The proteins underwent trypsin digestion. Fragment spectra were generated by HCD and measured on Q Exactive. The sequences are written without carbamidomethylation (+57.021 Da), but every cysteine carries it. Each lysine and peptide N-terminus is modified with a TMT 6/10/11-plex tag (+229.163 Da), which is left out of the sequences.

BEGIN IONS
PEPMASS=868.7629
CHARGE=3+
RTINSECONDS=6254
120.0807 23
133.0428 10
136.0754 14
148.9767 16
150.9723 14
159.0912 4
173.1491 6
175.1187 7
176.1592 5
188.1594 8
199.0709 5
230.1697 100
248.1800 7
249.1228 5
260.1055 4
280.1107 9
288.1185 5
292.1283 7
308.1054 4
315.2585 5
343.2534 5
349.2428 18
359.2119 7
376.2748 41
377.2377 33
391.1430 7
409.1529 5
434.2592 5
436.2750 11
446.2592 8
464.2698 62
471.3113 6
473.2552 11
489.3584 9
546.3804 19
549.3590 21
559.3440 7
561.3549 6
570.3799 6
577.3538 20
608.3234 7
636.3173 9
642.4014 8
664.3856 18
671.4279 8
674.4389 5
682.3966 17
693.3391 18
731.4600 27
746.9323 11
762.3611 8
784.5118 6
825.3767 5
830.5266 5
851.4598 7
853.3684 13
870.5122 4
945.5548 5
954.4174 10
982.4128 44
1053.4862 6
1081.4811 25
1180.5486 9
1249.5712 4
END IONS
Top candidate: ENYGCEVVCFTADVGQGIK 99%
Chemical formula: C107[13C]8H180N26[15N]2O36S2; Calculated monoisotopic mass: 2603.2766 Da; Cleavages seen: 15 of 18; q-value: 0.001; Precursor neutral mass: 2603.267 Da
Fragment assignments:
* 120.08 = imm F
* 133.04 = imm C(cam)
* 136.08 = imm Y
* 230.17 = whole tag
* 249.12 = internal FT
* 260.11 = internal VC
* 280.11 = internal CF-28
* 288.12 = internal TAD
* 308.11 = internal CF
* 359.21 = b1
* 376.27 = y1
* 391.14 = internal CFT-18
* 409.15 = internal CFT
* 473.26 = b2
* 489.36 = y2
* 546.38 = y3
* 608.32 = a3
* 636.32 = b3
* 674.44 = y4
* 693.34 = b4
* 731.46 = y5
* 825.38 = a5
* 830.53 = y6
* 853.37 = b5
* 945.55 = y7
* 954.42 = a6
* 982.41 = b6
* 1053.49 = a7
* 1081.48 = b7
* 1180.55 = b8